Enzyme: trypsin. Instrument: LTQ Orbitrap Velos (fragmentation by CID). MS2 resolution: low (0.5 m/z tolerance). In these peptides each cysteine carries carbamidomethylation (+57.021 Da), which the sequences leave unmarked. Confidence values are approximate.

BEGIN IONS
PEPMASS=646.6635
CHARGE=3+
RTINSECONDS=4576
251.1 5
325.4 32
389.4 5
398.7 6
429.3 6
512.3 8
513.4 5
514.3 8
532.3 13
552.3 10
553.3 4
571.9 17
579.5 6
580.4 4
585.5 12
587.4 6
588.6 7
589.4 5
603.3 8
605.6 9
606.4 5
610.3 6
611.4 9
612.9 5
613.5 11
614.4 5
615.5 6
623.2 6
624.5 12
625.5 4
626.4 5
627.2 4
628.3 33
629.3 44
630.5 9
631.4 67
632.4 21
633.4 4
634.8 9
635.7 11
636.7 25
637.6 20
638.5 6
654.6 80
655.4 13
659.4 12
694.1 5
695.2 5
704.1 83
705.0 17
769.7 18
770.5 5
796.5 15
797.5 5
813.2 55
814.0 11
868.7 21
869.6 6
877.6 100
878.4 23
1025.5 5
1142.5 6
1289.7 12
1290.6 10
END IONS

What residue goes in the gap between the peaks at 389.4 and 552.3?
The interval measures 162.9 and matches tyrosine (Y), residue mass 163.1.

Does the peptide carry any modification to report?
No, there is none to report.

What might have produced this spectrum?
{"ALESMVPGKNDFPYTIR": "very high"}

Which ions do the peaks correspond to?
325.4 y5(2+)
389.4 y3
514.3 b10(2+) or b5-H2O
532.3 b5
552.3 y4
553.3 y4 iso1
571.9 b11(2+)
585.5 y15(3+)
603.3 a6
613.5 b6-H2O
614.4 b6-H2O iso1
623.2 y16(3+)
631.4 b6
632.4 b6 iso1
654.6 y11(2+)
694.1 b13(2+)
704.1 y12(2+)
769.7 y13(2+)
796.5 y6
797.5 y6 iso1
813.2 y14(2+)
868.7 y15-H2O(2+)
877.6 y15(2+)
1025.5 y8
1142.5 b11
1289.7 b12
1290.6 b12 iso1